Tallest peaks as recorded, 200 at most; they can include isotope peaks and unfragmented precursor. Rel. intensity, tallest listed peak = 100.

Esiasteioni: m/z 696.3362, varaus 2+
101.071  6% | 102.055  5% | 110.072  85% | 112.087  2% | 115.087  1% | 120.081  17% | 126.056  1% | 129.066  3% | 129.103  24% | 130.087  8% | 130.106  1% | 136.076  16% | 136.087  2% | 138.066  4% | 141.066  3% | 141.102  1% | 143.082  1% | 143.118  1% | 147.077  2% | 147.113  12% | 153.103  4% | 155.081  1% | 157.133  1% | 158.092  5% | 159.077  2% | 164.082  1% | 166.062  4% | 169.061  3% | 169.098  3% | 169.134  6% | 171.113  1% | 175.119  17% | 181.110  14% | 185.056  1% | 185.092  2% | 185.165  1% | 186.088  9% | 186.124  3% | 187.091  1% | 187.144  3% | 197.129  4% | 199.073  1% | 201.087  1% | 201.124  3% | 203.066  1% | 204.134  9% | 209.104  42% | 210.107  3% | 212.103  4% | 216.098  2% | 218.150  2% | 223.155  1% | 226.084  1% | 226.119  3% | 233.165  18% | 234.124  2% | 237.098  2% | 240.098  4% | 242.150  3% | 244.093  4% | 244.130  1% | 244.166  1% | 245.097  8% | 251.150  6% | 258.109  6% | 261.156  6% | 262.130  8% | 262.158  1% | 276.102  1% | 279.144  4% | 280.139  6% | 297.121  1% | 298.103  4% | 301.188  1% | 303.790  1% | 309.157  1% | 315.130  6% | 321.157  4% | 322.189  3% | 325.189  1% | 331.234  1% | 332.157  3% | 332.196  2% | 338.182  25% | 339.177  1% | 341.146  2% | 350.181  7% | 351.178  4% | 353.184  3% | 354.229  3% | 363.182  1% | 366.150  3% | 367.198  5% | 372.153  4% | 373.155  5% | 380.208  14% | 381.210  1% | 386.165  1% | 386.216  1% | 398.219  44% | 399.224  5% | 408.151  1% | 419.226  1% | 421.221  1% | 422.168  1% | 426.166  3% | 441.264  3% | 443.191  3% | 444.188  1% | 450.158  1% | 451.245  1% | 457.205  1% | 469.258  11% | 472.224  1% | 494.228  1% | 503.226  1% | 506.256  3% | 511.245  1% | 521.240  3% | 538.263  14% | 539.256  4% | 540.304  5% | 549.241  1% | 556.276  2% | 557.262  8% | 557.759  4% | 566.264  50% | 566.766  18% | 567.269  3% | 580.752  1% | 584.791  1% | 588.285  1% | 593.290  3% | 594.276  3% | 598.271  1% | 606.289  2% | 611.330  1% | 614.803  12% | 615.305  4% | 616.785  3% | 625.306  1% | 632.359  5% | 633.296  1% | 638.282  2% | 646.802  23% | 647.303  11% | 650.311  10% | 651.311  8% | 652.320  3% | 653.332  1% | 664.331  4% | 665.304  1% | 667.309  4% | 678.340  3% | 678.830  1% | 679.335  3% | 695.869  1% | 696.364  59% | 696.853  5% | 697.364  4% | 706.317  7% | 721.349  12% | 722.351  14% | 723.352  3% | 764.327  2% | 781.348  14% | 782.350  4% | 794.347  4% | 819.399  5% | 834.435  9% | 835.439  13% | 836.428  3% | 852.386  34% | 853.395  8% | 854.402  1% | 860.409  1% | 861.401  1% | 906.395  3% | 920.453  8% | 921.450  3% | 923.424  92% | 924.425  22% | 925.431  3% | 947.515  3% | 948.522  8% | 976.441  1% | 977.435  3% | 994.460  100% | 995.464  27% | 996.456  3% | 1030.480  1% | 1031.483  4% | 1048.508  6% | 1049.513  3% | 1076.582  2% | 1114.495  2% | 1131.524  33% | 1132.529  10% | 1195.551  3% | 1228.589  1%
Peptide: FIHAAANEAEYR (firm)
Modifications: none | Error: -3.7 ppm | Backbone bonds with an ion: 9 of 11 | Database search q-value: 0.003 | Stretches of unproven order: F1-I2, A9-E10
Fragment assignments: 994.460: y9, 923.424: y8, 110.072: immonium H, 566.264: y10^2, 398.219: b3, 209.104: internal HA, 852.386: y7, 1131.524: y10, 995.464: y9 iso1, 338.182: y2, 924.425: y8 iso1, 566.766: y10^2 iso1, 233.165: a2, 120.081: immonium F, 175.119: y1, 136.076: immonium Y, 181.110: internal HA-CO, 380.208: b3-H2O, 538.263: y4, 781.348: y6, 469.258: b4, 1132.529: y10 iso1, 186.088: internal AN, 557.262: y10-H2O^2, 853.395: y7 iso1, 315.130: internal ANE, 280.139: internal HAA, 251.150: internal IH, 158.092: y1-NH3, 399.224: b3 iso1, 102.055: immonium E, 244.093: internal NE, 351.178: internal HAAA, 782.350: y6 iso1, 557.759: y10-H2O^2 iso1, 667.309: y5, 321.157: y2-NH3, 977.435: y9-NH3, 521.240: y4-NH3, 322.189: internal IHA, 906.395: y8-NH3, 925.431: y8 iso2, 567.269: y10^2 iso2, 210.107: internal HA iso1, 441.264: a4, 216.098: internal NE-CO, 1114.495: y10-NH3, 764.327: y6-NH3, 112.087: immonium R-NH3, 187.091: internal AN iso1, 976.441: y9-H2O, 115.087: internal AA-CO, 381.210: b3-H2O iso1, 854.402: y7 iso2, 201.087: internal EA, 611.330: b6, 223.155: internal IH-CO, 226.084: internal NE-H2O, 297.121: internal ANE-H2O, 143.082: internal AA, 451.245: b4-H2O, 386.165: internal AANE

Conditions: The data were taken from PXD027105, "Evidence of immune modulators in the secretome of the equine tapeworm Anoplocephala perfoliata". The sample was digested using trypsin. Recorded on Q Exactive HF.